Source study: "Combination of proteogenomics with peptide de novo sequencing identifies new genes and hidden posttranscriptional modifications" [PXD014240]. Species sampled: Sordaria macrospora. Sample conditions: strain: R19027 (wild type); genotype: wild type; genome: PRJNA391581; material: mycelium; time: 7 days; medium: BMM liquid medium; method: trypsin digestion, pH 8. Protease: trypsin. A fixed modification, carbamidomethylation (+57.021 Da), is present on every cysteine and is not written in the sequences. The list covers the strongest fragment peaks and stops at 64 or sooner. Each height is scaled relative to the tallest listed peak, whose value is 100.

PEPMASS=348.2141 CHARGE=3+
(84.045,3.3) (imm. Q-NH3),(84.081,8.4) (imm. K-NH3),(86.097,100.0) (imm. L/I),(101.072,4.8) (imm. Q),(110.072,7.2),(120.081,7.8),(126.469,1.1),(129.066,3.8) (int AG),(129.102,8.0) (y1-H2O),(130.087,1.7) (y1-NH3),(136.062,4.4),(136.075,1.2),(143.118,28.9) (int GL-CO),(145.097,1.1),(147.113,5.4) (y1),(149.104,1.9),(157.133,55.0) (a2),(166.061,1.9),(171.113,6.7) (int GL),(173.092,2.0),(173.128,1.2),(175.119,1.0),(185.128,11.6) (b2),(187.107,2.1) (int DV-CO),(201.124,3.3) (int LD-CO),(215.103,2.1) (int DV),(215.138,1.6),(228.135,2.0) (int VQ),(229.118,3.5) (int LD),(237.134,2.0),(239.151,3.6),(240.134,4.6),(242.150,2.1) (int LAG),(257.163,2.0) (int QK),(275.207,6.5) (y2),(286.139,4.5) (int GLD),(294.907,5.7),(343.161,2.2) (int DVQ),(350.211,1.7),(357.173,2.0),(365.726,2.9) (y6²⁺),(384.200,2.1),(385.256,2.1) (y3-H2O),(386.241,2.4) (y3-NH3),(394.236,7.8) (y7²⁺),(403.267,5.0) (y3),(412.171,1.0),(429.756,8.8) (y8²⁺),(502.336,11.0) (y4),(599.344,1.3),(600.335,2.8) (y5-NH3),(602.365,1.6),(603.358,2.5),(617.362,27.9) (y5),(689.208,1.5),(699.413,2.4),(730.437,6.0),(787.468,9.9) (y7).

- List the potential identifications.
  ALAGLDVQKK
Est. probability: 99%